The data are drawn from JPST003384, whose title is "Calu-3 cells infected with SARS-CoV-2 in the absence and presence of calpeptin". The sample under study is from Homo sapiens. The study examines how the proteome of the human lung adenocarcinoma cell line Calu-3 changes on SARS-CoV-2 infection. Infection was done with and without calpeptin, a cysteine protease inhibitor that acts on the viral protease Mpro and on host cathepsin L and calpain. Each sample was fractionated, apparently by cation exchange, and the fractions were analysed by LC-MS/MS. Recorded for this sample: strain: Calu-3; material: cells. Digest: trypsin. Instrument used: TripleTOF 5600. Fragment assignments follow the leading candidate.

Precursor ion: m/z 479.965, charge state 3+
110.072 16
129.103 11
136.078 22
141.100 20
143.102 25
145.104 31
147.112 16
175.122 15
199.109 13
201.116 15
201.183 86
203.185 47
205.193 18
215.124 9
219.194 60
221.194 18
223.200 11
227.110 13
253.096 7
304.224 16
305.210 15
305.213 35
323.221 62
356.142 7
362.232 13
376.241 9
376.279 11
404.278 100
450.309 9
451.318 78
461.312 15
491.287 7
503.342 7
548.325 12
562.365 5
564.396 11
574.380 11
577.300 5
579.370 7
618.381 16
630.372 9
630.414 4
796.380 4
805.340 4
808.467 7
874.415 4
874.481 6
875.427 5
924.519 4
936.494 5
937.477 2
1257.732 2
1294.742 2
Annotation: 305.210 = tag ion; 376.279 = a1; 404.278 = b1; 451.318 = y1; 503.342 = b2; 564.396 = y2; 574.380 = b3; 874.481 = b6
Leading candidate: [iTRAQ8plex]-VVAANDLK[iTRAQ8plex]
Estimated probability: 95%
Modified residues: an iTRAQ 8-plex tag on the N-terminus and an iTRAQ 8-plex tag on K8
Monoisotopic mass: 1436.8812 Da
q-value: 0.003